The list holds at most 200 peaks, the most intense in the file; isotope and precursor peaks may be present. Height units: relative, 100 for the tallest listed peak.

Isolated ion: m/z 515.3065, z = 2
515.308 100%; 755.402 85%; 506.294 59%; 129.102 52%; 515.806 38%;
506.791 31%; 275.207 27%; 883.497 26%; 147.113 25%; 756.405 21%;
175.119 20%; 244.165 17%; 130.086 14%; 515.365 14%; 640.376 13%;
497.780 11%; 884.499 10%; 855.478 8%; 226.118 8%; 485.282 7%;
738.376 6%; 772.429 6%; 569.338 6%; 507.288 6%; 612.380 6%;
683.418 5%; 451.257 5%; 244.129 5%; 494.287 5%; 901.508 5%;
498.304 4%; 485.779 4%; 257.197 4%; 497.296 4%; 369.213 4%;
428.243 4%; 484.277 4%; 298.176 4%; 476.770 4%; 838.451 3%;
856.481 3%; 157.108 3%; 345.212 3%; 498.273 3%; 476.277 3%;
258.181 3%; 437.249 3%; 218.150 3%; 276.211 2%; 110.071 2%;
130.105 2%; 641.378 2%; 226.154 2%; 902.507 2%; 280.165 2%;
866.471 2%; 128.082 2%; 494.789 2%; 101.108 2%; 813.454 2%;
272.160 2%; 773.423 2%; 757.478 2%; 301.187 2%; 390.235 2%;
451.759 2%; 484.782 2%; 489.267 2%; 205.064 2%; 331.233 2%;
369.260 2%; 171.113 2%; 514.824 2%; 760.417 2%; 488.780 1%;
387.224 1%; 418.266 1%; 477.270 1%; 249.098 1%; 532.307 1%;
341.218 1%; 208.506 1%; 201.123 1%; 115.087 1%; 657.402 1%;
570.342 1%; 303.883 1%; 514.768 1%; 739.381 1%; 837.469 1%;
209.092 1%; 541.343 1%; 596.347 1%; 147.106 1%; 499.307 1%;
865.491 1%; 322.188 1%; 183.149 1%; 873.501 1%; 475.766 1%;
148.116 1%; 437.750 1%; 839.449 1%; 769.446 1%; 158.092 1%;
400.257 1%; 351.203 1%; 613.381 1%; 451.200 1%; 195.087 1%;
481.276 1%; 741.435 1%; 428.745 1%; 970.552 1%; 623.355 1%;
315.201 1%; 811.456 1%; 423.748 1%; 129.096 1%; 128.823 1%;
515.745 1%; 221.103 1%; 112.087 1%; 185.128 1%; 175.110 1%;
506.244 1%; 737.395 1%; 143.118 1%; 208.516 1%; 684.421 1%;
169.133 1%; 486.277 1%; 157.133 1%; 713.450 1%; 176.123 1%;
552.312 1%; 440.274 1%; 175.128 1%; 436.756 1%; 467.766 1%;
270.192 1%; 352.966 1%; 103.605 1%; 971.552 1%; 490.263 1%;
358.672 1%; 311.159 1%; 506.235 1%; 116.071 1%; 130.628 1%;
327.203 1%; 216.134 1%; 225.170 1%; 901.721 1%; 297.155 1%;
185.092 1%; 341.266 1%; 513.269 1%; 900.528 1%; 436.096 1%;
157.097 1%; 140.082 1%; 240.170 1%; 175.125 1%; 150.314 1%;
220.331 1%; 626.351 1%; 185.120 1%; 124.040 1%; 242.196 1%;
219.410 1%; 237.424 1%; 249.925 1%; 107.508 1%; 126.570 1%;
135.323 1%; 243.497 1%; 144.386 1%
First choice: RIVEAAN[Deamidated]KK
Probability correct: 0.99
Alternative assignments: none close
Modifications: deamidation on N7
Elemental formula: C44H80N14O14
Matched intensity: 69%
Taxon: Homo sapiens
Neutral mass: 1028.598 Da
Order not shown by the fragments: none
Matched peaks: 147.113 y1, 275.207 y2, 390.235 y3, 532.307 y5, 760.417 y7, 873.501 y8, 270.192 b2, 369.260 b3, 498.304 b4, 569.338 b5, 640.376 b6, 755.402 b7, 883.497 b8, 129.102 y1-H2O, 130.086 y1-NH3, 257.197 y2-H2O, 258.181 y2-NH3, 481.276 b4-NH3, 552.312 b5-NH3, 623.355 b6-NH3, 737.395 b7-H2O, 738.376 b7-NH3, 865.491 b8-H2O, 866.471 b8-NH3, 242.196 a2, 341.266 a3, 541.343 a5, 612.380 a6, 506.294 prec-H2O 2+, 515.308 prec 2+, 216.134 internal N[Deamidated]K-CO, 244.129 internal N[Deamidated]K, 101.108 K immonium, 112.087 R-NH3 immonium, 130.105 y1-H2O iso1, 148.116 y1 iso1, 276.211 y2 iso1, 499.307 b4 iso1, 506.791 prec-H2O 2+ iso1, 515.806 prec 2+ iso1, 570.342 b5 iso1, 613.381 a6 iso1, 641.378 b6 iso1, 739.381 b7-NH3 iso1, 756.405 b7 iso1, 884.499 b8 iso1

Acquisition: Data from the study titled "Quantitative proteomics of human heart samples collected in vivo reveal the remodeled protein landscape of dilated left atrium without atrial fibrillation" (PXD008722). Source species: Homo sapiens. Recorded for this sample: material: right atrium biopsy; clinical group: mitral valve regurgitation; fraction: 9. Proteolytic enzyme: trypsin. Instrument: Q Exactive, HCD.